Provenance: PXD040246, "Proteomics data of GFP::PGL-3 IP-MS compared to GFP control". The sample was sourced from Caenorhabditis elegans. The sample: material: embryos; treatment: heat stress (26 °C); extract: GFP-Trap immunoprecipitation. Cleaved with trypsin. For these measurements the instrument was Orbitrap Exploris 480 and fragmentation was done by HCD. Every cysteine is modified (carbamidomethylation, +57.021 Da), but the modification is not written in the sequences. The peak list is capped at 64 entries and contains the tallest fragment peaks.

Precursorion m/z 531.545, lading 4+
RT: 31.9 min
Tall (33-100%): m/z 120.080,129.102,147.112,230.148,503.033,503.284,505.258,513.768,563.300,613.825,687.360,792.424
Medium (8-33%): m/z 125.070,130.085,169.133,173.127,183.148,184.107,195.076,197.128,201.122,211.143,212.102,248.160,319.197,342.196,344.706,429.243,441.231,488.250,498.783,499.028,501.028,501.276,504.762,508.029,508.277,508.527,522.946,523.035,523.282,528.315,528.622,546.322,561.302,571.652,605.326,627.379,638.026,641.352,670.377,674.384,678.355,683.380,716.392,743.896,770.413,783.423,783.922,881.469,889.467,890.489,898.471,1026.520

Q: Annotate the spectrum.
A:
- imm(F), 120.080
- y1-H2O, 129.102
- y1-NH3, 130.085
- y1, 147.112
- internal PV-CO, 169.133
- internal VT-CO, 173.127
- internal PL-CO, 183.148
- a2, 184.107
- b2-NH3, 195.076
- internal PV, 197.128
- internal VT, 201.122
- internal PL, 211.143
- b2, 212.102
- y2-H2O, 230.148
- y2, 248.160
- y3, 319.197
- y7++, 342.196
- y9-NH3++, 441.231
- y19++++, 503.033
- y19++++ isotope, 503.284
- y10-H2O++, 504.762
- y10-NH3++, 505.258
- y10++, 513.768
- b5-NH3, 523.282
- y6-H2O, 528.315
- y15+++, 528.622
- y6, 546.322
- y11++, 563.300
- y12++, 613.825
- y18+++, 638.026
- y19+++, 670.377
- y13-H2O++, 678.355
- y7, 683.380
- y13++, 687.360
- y14++, 743.896
- y8, 770.413
- y15-H2O++, 783.423
- y15-NH3++, 783.922
- y15++, 792.424
- y9, 898.471
- y10, 1026.520

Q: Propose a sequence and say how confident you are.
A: NPVTKPLFTVQQSHGGLATK (confidence 99%)